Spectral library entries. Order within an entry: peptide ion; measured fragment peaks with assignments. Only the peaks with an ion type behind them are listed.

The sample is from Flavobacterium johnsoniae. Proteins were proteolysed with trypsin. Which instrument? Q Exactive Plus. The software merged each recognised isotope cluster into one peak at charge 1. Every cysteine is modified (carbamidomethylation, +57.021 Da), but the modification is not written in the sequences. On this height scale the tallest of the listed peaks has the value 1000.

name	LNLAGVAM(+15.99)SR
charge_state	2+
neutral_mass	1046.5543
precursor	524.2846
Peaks
86.097, int 1000 [L/I immonium] / 175.118, int 59 [y_1+] / 200.139, int 132 [a_2+] / 211.107, int 113 [b_2-NH3+] / 228.134, int 754 [b_2+] /
262.150, int 82 [y_2+] / 299.171, int 58 [NLA internal] / 341.218, int 175 [b_3+] / 416.221, int 40 [y_4-CH4SO+] / 480.222, int 113 [y_4+] /
572.312, int 380 [y_6-CH4SO+] / 579.286, int 69 [y_5+] / 636.311, int 462 [y_6+] / 643.349, int 337 [y_7-CH4SO+] / 707.350, int 399 [y_7+] /
756.435, int 182 [y_8-CH4SO+] / 820.433, int 177 [y_8+] / 934.477, int 55 [y_9+]
How sure: 99%

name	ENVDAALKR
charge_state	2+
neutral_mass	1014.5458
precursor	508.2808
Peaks
72.081, int 315 [V immonium] / 84.045, int 170 [E-H2O immonium] / 84.081, int 97 [K-NH3 immonium] / 86.097, int 111 [L/I immonium] / 87.056, int 41 [N immonium] /
102.055, int 156 [a_1+] / 175.119, int 224 [y_1+] / 215.102, int 34 [VD internal] / 216.097, int 144 [a_2+] / 226.081, int 218 [b_2-H2O+] /
227.065, int 43 [b_2-NH3+] / 242.184, int 23 [LK internal] / 244.092, int 390 [b_2+] / 303.213, int 52 [y_2+] / 325.149, int 99 [b_3-H2O+] /
399.269, int 17 [y_3-NH3+] / 416.296, int 116 [y_3+] / 440.175, int 89 [b_4-H2O+] / 443.758, int 49 [y_8++] / 487.333, int 286 [y_4+] /
511.213, int 44 [b_5-H2O+] / 558.371, int 606 [y_5+] / 655.385, int 38 [y_6-H2O+] / 673.397, int 1000 [y_6+] / 772.463, int 459 [y_7+]
How sure: 99%

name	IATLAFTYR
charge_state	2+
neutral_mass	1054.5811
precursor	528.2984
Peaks
74.061, int 77 [T immonium] / 86.097, int 1000 [L/I immonium] / 120.081, int 410 [F immonium] / 136.075, int 109 [Y immonium] / 157.133, int 176 [a_2+] /
158.092, int 54 [y_1-NH3+] / 175.119, int 112 [y_1+] / 185.128, int 199 [b_2+] / 187.144, int 39 [TL-CO internal] / 215.138, int 63 [TL internal] /
268.166, int 103 [b_3-H2O+] / 439.226, int 39 [y_3+] / 586.295, int 152 [y_4+] / 657.333, int 502 [y_5+] / 770.416, int 73 [y_6+] /
871.460, int 332 [y_7+] / 942.499, int 115 [y_8+]
How sure: 99%

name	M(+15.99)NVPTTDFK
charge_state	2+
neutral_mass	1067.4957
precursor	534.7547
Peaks
74.061, int 15 [T immonium] / 84.081, int 39 [K-NH3 immonium] / 120.081, int 42 [F immonium] / 129.102, int 95 [y_1-H2O+] / 130.086, int 33 [y_1-NH3+] /
147.112, int 74 [y_1+] / 198.087, int 78 [b_2-CH4SO+] / 199.107, int 19 [PT internal] / 244.074, int 16 [b_2-H2O+] / 245.058, int 91 [b_2-NH3+] /
262.085, int 507 [b_2+] / 294.180, int 224 [y_2+] / 297.155, int 143 [b_3-CH4SO+] / 333.158, int 54 [a_3+] / 343.143, int 20 [b_3-H2O+] /
344.125, int 33 [b_3-NH3+] / 361.152, int 343 [b_3+] / 409.206, int 45 [y_3+] / 415.181, int 198 [PTTD internal] / 510.255, int 72 [y_4+] /
562.250, int 58 [PTTDF internal] / 593.291, int 15 [y_5-H2O+] / 611.302, int 70 [y_5+] / 690.344, int 77 [y_6-H2O+] / 708.354, int 1000 [y_6+] /
807.422, int 112 [y_7+] / 921.460, int 36 [y_8+]
How sure: 99%